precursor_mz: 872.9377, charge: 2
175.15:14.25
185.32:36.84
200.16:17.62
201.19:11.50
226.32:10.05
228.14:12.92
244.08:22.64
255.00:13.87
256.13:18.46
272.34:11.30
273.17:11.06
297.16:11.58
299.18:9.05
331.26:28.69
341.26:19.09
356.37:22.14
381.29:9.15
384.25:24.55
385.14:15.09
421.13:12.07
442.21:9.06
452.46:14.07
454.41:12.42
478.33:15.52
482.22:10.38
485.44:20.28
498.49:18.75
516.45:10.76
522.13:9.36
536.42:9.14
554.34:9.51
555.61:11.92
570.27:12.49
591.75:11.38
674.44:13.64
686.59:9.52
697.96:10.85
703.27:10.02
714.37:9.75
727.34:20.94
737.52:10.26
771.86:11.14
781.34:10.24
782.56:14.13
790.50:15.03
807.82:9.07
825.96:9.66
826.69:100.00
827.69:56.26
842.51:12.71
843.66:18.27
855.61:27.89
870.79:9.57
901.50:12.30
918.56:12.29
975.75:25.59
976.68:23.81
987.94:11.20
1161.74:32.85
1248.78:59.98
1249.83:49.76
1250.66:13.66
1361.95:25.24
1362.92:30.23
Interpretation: ALAQLSGEGQSTEAASPK 99%
Molecular formula: C72H121N21O29; Theoretical neutral mass: 1743.8639 Da; Mass error: -1.8 ppm; Intensity explained: 32%; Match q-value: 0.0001; From protein: Trigger factor (tig, Q9RT21); Protein's organism: Deinococcus radiodurans; Order not shown by the fragments: A1-L2, G7-E8, S11-A15, S16-K18
Labelled peaks: 1248.78 y13; 1249.83 y13 isotope; 185.32 b2; 1161.74 y12; 331.26 y3; 975.75 y10; 1361.95 y14; 384.25 b4; 356.37 a4; 256.13 b3; 790.50 y8; 918.56 y9; 781.34 y16^2+; 226.32 y2-18; 686.59 y7-17

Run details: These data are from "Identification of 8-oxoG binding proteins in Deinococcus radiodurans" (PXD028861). The sample was prepared from Deinococcus radiodurans R1 = ATCC 13939 = DSM 20539. Recorded for this sample: strain: R1 (ATCC 13939); material: whole-cell lysate; genotype: wild type; treatment: 8-oxoG-modified RNA bait; medium: TGY; time: harvested at OD600 0.8; extract: RNA affinity pull-down eluate. The digesting enzyme was trypsin. For these spectra the fragmentation method was HCD. Fragment masses are of low resolution, good to about 0.5 m/z.